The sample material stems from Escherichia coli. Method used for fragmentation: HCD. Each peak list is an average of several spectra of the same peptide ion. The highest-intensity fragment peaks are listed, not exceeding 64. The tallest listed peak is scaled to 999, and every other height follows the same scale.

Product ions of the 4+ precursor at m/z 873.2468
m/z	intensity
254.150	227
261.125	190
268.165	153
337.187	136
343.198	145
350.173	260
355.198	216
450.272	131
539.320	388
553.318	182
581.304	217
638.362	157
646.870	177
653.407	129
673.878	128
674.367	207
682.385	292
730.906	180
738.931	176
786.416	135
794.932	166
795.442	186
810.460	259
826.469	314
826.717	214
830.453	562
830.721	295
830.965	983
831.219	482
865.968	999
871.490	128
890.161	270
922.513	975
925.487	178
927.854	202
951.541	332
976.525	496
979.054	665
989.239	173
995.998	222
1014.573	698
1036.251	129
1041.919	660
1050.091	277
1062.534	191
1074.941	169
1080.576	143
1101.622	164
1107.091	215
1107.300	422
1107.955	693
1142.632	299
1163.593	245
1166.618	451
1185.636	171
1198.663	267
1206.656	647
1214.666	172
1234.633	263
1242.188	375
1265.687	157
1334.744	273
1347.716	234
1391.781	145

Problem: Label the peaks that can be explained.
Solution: {"y4": 553.32, "y6 +KE": 810.46, "y7 +D": 925.49, "y8 +H": 1062.53, "y9 +T": 1163.59, "y10 +A": 1234.63, "y11 +L": 1347.72, "y11^2": 674.37, "y12^2 +I": 730.91, "y13^2 +Q": 794.93, "y14^2 +A": 830.45, "y15^2 +A": 865.97, "y16^2 +L": 922.51, "y17^2 +L": 979.05, "y18^2 +A": 1014.57, "y19^2 +A": 1050.09, "y21^2 +AN": 1142.63, "y23^2 +GA": 1206.66, "y24^2 +A": 1242.19, "y26^2 +GK": 1334.74, "y26^3": 890.16, "y27^3 +I": 927.85, "y29^3 +LA": 989.24, "y31^3 +GT": 1041.92, "y32^3 +V": 1074.94, "y33^3 +P": 1107.30, "y33^4": 830.72, "b3 +GIP": 268.17, "y13-NH3^2": 786.42, "int(PVG)": 254.15, "int(GTLA)": 343.20, "int(PVGT)": 355.20, "int(PVGTLA)": 539.32, "y13^2 isotope": 795.44, "y33^4 isotope": 830.97, "y33^4 2nd isotope": 831.22}

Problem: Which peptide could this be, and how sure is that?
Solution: GIPVGTLAIGKAGAANAALLAAQILATHDKELHQR 99%